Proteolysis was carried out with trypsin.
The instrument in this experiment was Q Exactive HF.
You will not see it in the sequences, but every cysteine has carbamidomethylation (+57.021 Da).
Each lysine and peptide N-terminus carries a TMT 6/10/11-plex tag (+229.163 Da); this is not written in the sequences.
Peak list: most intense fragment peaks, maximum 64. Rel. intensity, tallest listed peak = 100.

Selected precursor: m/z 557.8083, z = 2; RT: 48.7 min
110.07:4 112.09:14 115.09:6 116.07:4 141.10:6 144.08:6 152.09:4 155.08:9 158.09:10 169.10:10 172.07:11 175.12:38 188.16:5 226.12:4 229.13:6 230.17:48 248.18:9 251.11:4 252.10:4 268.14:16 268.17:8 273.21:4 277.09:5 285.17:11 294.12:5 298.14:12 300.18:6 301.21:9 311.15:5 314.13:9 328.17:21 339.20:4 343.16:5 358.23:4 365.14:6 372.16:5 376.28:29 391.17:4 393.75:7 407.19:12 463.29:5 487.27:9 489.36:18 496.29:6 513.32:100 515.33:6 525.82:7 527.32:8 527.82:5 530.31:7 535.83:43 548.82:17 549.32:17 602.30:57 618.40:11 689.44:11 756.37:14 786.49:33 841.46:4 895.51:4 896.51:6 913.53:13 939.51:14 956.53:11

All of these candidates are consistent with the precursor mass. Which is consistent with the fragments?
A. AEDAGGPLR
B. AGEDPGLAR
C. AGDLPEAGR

Option: B; peptide: AGEDPGLAR.

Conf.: high, 99%
Explained peaks: R-NH3 immonium (112.09) | y1-NH3 (158.09) | y1 (175.12) | y2-NH3 (229.13) | intact tag (230.17) | PGL internal (268.17) | a1 (273.21) | b1 (301.21) | PGLA internal (339.20) | b2 (358.23) | b3 (487.27) | y5-NH3 (496.29) | y5 (513.32) | b4 (602.30) | b6 (756.37)